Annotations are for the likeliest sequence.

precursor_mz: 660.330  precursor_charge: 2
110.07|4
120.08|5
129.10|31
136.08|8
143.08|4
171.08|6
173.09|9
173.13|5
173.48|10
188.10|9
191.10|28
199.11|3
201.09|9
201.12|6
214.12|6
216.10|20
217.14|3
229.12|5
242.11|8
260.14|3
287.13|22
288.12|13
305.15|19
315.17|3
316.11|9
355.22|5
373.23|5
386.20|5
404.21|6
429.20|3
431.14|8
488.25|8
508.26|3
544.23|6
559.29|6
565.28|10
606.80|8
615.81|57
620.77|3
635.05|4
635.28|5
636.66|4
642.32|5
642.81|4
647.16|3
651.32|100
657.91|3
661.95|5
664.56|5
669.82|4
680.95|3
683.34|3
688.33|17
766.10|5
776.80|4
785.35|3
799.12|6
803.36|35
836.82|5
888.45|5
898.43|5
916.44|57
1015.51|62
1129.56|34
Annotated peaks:
651.32  precursor-H2O++
1015.51  b9
916.44  b8
615.81  b11++
803.36  b7
1129.56  b10
191.10  y2
287.13  y3-H2O
216.10  int(NT)
305.15  y3
688.33  b6
288.12  y3-NH3
565.28  b10++
173.09  y2-H2O
316.11  int(DAE)
188.10  int(NT-CO)
201.09  int(AE)
606.80  b11-H2O++
431.14  int(DAED)
488.25  b4
201.12  int(LD-CO)
404.21  y4
214.12  int(VN)
559.29  b5
898.43  b8-H2O
888.45  a8
229.12  int(LD)
386.20  y4-H2O
373.23  b3
355.22  b3-H2O
429.20  int(LDAE)
315.17  int(VNT)
785.35  b7-H2O
508.26  b9++
260.14  b2
Rank 1: KMLDAEDIVNTA
Confidence: very strong
Molecular formula: C55H94N14O21S
Theoretical neutral mass: 1318.6439 Da
Bond coverage: 10 of 11
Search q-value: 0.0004
Source protein: Alpha-actinin-4 (ACTN4, O43707)
Protein positions: 239-250
Order not shown by the fragments: K1-M2

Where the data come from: The origin of the sample is Homo sapiens. HLA-I complexes from SK-N-MC/HLA-A*02:01 cells were immunoprecipitated (bb7.2 then w6/32) and acid-eluted. Peptides were fractionated on monolithic C18 RP-HPLC into pools, then analysed label-free on an Orbitrap Fusion. Conditions of this sample: run type: fraction series; strain: SK-N-MC expressing HLA-A*02:01; material: cells; health: Ewing sarcoma; treatment: interferon gamma; dose: 100 IU/mL; time: 24 h; extract: HLA class I peptides (bb7.2 immunoprecipitation); fraction: 10. The peptides were measured without protease digestion. Precursors were fragmented using HCD; instrument: Orbitrap Fusion.